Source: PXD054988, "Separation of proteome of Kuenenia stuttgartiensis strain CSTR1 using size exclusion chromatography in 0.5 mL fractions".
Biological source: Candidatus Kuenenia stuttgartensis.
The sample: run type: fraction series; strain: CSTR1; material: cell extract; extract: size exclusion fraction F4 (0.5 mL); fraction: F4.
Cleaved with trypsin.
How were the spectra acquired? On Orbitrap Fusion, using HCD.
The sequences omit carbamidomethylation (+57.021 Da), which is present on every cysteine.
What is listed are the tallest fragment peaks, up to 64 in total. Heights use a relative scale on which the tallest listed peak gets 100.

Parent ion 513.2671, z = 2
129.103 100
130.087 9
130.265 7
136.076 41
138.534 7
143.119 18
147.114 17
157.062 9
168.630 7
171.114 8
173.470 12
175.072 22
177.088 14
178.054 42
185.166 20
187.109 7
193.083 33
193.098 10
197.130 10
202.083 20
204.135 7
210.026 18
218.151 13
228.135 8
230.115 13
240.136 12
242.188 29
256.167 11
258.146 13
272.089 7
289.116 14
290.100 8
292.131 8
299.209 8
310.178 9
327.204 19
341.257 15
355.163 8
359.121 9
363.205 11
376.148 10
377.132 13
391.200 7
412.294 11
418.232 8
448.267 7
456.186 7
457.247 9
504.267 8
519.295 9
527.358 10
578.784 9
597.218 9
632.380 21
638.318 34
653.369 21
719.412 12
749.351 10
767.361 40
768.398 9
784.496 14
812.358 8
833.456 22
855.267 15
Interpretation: LKVAGYSNSS
Match confidence: 99%
Runners-up: n/a
Mods: none
Molecular formula: C44H72N12O16
Calculated monoisotopic mass: 1024.5189 Da
Precursor mass error: +0.7 ppm
Matched intensity: 31%
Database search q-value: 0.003
Protein's organism: Kuenenia stuttgartiensis
Precursor neutral mass: 1024.520 Da
Cleavage: one end was not made by the enzyme
Order not fixed by the main ion series: L1-K2, G5-Y6
Peaks accounted for: 193.083 -> y2, 242.188 -> b2, 341.257 -> b3, 412.294 -> b4, 632.380 -> b6, 719.412 -> b7, 833.456 -> b8, 175.072 -> y2-H2O, 289.116 -> y3-H2O, 290.100 -> y3-NH3, 376.148 -> y4-H2O, 377.132 -> y4-NH3, 597.218 -> y6-NH3, 504.267 -> prec-H2O 2+, 228.135 -> int VAG, 292.131 -> int AGY, 299.209 -> int KVA, 391.200 -> int VAGY, 136.076 -> Y immonium